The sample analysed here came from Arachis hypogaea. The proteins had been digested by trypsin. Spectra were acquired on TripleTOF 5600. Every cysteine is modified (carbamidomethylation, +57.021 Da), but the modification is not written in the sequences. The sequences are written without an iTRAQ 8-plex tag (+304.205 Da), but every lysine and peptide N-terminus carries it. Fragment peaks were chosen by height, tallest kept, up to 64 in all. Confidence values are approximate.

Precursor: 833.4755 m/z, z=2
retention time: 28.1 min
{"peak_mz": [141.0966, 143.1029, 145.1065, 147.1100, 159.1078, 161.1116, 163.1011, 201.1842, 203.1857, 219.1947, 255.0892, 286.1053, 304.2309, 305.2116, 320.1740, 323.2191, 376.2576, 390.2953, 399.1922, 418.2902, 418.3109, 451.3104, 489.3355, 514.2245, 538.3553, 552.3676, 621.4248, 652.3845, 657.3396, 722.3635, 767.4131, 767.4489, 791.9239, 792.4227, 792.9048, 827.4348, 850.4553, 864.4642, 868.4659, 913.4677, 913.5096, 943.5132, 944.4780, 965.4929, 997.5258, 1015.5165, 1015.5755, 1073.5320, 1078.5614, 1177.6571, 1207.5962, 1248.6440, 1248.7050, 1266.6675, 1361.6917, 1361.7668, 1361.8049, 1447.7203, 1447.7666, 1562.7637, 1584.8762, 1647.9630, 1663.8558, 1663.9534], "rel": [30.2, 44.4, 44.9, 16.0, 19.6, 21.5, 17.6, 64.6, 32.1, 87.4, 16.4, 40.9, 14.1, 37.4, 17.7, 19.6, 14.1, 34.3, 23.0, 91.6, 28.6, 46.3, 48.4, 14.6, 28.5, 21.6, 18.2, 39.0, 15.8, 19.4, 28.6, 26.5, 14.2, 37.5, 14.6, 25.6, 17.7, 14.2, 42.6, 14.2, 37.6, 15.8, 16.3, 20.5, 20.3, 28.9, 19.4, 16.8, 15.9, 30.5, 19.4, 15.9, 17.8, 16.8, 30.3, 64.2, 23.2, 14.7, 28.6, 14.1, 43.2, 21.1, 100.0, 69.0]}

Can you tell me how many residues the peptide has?
9 amino acid residues.

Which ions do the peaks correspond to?
b1 (418.2902) | b2 (489.3355) | y1 (451.3104) | b5 (868.4659) | b3 (652.3845) | whole tag (305.2116) | a1 (390.2953) | y7 (1177.6571) | b6 (1015.5165) | b4 (767.4131) | y2 (538.3553) | b6-18 (997.5258) | b5-18 (850.4553) | y8 (1248.6440)

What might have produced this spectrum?
1) LAYDTFISK (confidence 0.99)

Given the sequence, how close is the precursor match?
The calculated value is m/z 833.4872, and the resulting error is -14.1 ppm.

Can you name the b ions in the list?
b1, b2, b3, b4, b5 and b6.

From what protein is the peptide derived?
Glucosamine/galactosamine-6-phosphate isomerase domain-containing protein (Ahy_A07g034189, A0A445CB67), residues 258 to 266 (shared; other genes: 1).